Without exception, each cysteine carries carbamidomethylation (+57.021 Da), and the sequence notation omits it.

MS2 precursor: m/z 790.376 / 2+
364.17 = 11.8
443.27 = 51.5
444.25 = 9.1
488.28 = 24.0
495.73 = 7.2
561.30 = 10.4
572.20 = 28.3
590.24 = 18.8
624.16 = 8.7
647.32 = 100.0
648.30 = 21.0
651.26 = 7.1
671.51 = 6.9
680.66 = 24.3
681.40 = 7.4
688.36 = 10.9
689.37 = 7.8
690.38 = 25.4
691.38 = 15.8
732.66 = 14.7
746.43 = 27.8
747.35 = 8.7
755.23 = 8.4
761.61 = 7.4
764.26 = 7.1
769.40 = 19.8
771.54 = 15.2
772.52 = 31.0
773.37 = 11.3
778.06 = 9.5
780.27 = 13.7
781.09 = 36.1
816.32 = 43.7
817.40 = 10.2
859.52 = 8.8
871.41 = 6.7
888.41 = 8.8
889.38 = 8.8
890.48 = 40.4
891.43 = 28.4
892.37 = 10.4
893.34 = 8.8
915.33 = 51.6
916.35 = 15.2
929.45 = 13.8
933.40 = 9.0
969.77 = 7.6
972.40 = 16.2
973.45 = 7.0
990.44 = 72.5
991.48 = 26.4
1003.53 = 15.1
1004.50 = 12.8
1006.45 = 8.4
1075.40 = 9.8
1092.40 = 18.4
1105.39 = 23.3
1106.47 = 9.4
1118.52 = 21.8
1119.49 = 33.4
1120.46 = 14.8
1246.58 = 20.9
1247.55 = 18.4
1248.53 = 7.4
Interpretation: EPTFDPFVGFPNGR [probable, 90%]
Mods: none; Formula: C74H102N18O21; Calculated mass: 1578.7467 Da; Share of listed intensity explained: 50%; Bonds covered: 5 of 13; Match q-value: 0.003
Peak labels: 443.27 y4, 444.25 y4 iso1, 495.73 y9²⁺, 572.20 b5-H2O, 590.24 b5 or y5, 647.32 y6, 648.30 y6 iso1, 746.43 y7, 747.35 y7 iso1, 781.09 precursor-H2O²⁺, 816.32 b7-H2O, 817.40 b7-H2O iso1, 915.33 b8-H2O, 916.35 b8-H2O iso1, 933.40 b8, 972.40 b9-H2O, 990.44 y9 or b9, 1105.39 y10, 1106.47 y10 iso1, 1119.49 b10-H2O, 1120.46 b10-H2O iso1

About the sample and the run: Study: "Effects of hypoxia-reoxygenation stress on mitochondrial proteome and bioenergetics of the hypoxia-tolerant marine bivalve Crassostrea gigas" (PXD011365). The analysed material came from Magallana gigas. Sample details: material: gill mitochondria; extract: phosphoprotein-enriched mitochondrial proteins. The digesting enzyme was trypsin. Fragmentation method: CID. MS2 resolution: low (0.5 m/z tolerance).